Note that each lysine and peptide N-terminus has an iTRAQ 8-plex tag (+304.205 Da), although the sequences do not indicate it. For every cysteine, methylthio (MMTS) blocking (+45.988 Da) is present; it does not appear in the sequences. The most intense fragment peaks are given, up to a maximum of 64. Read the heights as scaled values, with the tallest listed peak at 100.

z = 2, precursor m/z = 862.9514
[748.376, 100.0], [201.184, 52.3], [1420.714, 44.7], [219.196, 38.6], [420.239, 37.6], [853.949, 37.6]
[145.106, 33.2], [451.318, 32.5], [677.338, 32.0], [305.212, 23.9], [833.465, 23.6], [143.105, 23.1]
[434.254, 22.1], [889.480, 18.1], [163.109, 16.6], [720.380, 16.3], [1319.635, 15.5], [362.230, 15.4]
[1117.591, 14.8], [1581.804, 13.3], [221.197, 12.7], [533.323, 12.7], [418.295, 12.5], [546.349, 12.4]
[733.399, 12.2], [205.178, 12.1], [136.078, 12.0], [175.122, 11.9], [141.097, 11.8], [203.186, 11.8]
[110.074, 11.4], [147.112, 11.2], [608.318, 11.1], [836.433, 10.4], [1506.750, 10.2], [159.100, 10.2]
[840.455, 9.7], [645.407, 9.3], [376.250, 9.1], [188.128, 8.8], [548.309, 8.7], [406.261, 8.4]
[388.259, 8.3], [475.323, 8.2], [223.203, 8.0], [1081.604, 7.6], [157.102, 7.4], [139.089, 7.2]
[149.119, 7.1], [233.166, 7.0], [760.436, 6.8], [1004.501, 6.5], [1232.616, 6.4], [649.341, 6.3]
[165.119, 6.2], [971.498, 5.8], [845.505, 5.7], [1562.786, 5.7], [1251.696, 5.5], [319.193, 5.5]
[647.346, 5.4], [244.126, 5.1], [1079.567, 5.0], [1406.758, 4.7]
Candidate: TSDLDELGVTSGAR (0.99)
Modifications: only the fixed ones; Elemental formula: C64[13C]7H121N20[15N]O28; Cleavages seen: 8 of 13; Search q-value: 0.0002
Assigned peaks: prec-H2O++ 853.95 | intact tag 305.21 | y9 889.48 | y13 1319.64 | y11 1117.59 | y1 175.12 | b3 608.32 | b5 836.43 | b1 406.26 | y8 760.44 | y10 1004.50 | y12 1232.62 | y7 647.35

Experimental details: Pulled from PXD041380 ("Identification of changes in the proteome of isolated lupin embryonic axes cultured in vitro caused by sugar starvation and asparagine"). Species in the dataset: Lupinus albus and Lupinus mutabilis. The study asks how sugar starvation and asparagine feeding change the proteome of lupin embryonic axes, with a focus on lipid breakdown, peroxisomes and autophagy. Embryonic axes of white lupin and Andean lupin were isolated from imbibed seeds and cultured for 96 h in the dark on Heller medium with or without 60 mM sucrose, each with or without 35 mM asparagine. Proteins were compared by multiplexed iTRAQ labelling in three independent experiments. Conditions of this sample: material: embryonic axes; time: 96 h in vitro culture; medium: Heller medium. Cleavage enzyme: trypsin. The mass spectrometer used for acquisition was Q Exactive.